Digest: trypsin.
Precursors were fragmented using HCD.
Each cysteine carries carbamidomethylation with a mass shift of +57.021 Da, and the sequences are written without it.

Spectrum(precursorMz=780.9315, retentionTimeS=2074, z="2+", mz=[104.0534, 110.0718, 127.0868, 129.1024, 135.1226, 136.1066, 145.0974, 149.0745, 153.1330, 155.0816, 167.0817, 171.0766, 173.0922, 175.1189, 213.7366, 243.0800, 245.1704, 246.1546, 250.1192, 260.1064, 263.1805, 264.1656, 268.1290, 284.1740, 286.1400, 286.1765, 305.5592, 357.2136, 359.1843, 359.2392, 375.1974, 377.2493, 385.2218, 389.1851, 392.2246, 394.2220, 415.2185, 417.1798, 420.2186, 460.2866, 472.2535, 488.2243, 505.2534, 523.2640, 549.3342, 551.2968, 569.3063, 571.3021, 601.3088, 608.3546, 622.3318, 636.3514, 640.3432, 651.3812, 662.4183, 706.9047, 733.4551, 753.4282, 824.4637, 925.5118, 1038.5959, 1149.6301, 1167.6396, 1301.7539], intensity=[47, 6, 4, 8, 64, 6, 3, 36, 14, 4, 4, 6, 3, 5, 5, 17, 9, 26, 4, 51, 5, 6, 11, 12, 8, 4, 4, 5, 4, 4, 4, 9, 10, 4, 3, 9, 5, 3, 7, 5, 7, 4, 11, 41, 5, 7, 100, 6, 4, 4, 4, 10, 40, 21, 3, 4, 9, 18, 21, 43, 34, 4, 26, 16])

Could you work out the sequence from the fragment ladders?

With m/z 780.9315 and charge 2+, the precursor has a neutral mass of 1559.848 Da.

Starting from water plus a proton (19.018), the y series reads from the C-terminus:
y1 153.1330: +134.1152 = K(+6.02)
y2 284.1740: +131.0410 = M
y3 385.2218: +101.0478 = T
y4 472.2535: +87.0317 = S
y5 569.3063: +97.0528 = P
y6 640.3432: +71.0369 = A
y7 753.4282: +113.0850 = L/I
y8 824.4637: +71.0355 = A
y9 925.5118: +101.0481 = T
y10 1038.5959: +113.0841 = L/I
y11 1167.6396: +129.0437 = E
y12 1301.7539: +134.1143 = K(+6.02)
The last y ion falls 259.10 short of MH+, which corresponds to a gap consistent with C(+57.02) + V, or M + Q

Take a proton (1.007) as the start and read the b series from the N-terminus:
b2 260.1064: +259.0991 = a gap consistent with C(+57.02) + V, or M + Q
b3 394.2220: +134.1156 = K(+6.02)
b4 523.2640: +129.0420 = E
b5 636.3514: +113.0874 = L/I

These singly charged ions give only part of the sequence: [259.0991]K[+6.0201]ELTALAPSTMK[+6.0201]. Each L may be isoleucine.

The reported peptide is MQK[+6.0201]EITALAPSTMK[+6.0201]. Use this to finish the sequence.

Gap 259.0991 -> MQ (259.099)
Total: 1559.845 Da calculated, 1559.848 Da from the precursor.

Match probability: 99%
Annotation:
y1	153.1330
y2	284.1740
y3	385.2218
y4	472.2535
y5	569.3063
y6	640.3432
y7	753.4282
y8	824.4637
y9	925.5118
y10	1038.5959
y11	1167.6396
y12	1301.7539
y12++	651.3812
b2	260.1064
b3	394.2220
b4	523.2640
b5	636.3514
y1-H2O	135.1226
y1-NH3	136.1066
y5-H2O	551.2968
y6-H2O	622.3318
y11-H2O	1149.6301
b2-NH3	243.0800
b4-H2O	505.2534
a5	608.3546
int(TA-CO)	145.0974
int(TA-H2O)	155.0816
int(TA)	173.0922
int(K[+6.0201]E-H2O)	246.1546
int(QK[+6.0201])	263.1805
int(K[+6.0201]E)	264.1656
int(PST-H2O)	268.1290
int(PST)	286.1400
int(ITA)	286.1765
int(TALA)	357.2136
int(K[+6.0201]EI-H2O)	359.2392
int(K[+6.0201]EI)	377.2493
int(QK[+6.0201]E)	392.2246
int(EITA)	415.2185
int(PSTM)	417.1798
Imm-M	104.0534